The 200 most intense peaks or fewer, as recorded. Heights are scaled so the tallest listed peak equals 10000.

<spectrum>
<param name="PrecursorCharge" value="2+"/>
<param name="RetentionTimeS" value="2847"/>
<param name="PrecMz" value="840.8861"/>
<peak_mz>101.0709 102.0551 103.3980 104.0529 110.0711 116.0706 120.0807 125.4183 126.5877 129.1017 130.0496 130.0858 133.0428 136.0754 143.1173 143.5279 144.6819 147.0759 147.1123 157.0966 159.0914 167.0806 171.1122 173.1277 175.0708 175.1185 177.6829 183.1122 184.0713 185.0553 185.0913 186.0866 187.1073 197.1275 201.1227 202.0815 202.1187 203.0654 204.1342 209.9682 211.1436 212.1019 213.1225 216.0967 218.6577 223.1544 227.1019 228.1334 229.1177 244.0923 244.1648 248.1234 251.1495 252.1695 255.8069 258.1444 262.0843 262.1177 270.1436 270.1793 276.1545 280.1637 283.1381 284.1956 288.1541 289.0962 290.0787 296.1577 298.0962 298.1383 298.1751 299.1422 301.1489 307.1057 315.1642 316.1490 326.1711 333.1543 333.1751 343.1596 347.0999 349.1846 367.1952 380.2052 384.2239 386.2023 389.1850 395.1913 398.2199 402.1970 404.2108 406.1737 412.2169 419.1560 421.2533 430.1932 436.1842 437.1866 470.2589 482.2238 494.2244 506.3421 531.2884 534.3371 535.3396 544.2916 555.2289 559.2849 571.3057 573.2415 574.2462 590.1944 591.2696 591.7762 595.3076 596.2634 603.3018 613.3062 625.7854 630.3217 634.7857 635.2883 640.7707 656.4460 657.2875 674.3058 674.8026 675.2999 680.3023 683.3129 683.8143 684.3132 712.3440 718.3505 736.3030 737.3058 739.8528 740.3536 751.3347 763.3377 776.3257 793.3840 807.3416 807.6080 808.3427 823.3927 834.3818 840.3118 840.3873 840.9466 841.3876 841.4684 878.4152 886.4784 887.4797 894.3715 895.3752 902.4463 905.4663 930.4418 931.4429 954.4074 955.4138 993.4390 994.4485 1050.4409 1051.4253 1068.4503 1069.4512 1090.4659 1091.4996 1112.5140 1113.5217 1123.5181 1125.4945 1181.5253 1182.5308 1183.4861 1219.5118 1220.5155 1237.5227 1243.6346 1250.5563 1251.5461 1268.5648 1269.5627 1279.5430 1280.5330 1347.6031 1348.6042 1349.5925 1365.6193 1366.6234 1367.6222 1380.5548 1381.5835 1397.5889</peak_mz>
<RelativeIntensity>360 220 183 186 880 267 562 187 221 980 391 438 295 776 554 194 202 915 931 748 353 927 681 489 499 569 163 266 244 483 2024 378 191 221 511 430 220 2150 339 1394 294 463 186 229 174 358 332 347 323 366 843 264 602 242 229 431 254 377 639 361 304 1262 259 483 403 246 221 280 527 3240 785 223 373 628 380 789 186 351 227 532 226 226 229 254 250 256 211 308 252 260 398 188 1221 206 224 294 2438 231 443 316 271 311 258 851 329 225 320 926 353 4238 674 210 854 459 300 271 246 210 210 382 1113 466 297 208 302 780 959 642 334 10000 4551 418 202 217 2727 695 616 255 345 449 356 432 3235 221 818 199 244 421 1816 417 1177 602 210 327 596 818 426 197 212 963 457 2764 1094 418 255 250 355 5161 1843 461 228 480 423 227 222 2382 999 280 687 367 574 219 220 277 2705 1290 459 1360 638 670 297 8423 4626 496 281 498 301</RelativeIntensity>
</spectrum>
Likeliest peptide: DSLPSLNFAYHC[Carbamidomethyl]EK (99%)
Modified residues: carbamidomethylation on C12
Explained intensity: 68%
Bonds covered: 12 of 13
Protein: chitinase (LOC116307000, A0A6P8J0J2)
Observed mass: 1679.758 Da
Order taken from the database: D1-S2
Assignments: 683.31 is y11^2+, 1365.62 is y11, 1068.45 is y8, 1366.62 is y11 isotope, 683.81 is y11^2+ isotope, 573.24 is y4, 298.14 is b3-H2O, 807.34 is y6, 954.41 is y7, 736.30 is y5, 1268.56 is y10, 436.18 is y3, 1181.53 is y9, 203.07 is b2, 185.09 is int. PS, 1069.45 is y8 isotope, 1269.56 is y10 isotope, 280.16 is int. SLP-H2O, 412.22 is int. PSLN, 634.79 is y10^2+, 955.41 is y7 isotope, 1182.53 is y9 isotope, 129.10 is y1-H2O, 674.80 is y11-NH3^2+, 147.11 is y1, 167.08 is int. PS-H2O, 559.28 is int. PSLNF, 110.07 is imm(H), 591.27 is y9^2+, 808.34 is y6 isotope, 316.15 is b3, 298.18 is int. SLP, 674.31 is y11-H2O^2+, 136.08 is imm(Y), 157.10 is int. PS-CO, 737.31 is y5 isotope, 574.25 is y4 isotope, 1348.60 is y11-H2O isotope, 675.30 is y11-NH3^2+ isotope, 1347.60 is y11-H2O, 739.85 is y12^2+, 120.08 is imm(F), 298.10 is int. HC[Carbamidomethyl], 201.12 is int. SL, 175.07 is a2, 1367.62 is y11 2nd isotope, 173.13 is int. SL-CO, 185.06 is b2-H2O, 635.29 is y10^2+ isotope, 591.78 is y9^2+ isotope, 130.09 is y1-NH3, 258.14 is y2-H2O, 684.31 is y11^2+ 2nd isotope, 288.15 is a3, 630.32 is int. PSLNFA, 315.16 is int. SLN, 262.12 is int. NF, 1051.43 is y8-NH3, 333.15 is int. NFA, 228.13 is int. LN, 555.23 is y4-H2O, 482.22 is b5-H2O, 395.19 is b4-H2O, 276.15 is y2, 595.31 is b6-H2O, 133.04 is imm(C(cam)), 211.14 is int. LP, 1251.55 is y10-NH3, 183.11 is int. SL-H2O, 740.35 is y12^2+ isotope, 262.08 is int. C[Carbamidomethyl]E-CO, 1050.44 is y8-H2O, 437.19 is y3 isotope, 1091.50 is b10-NH3, 299.14 is b3-H2O isotope, 290.08 is int. C[Carbamidomethyl]E, 102.06 is imm(E), 1250.56 is y10-H2O, 625.79 is y10-H2O^2+, 419.16 is y3-NH3

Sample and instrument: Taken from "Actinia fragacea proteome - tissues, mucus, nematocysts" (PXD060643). Organism: Actinia fragacea. Experimental condition: extract: SDT buffer protein extract, trypsin digest. Proteins were subjected to digestion with trypsin. Instrument: Q Exactive HF.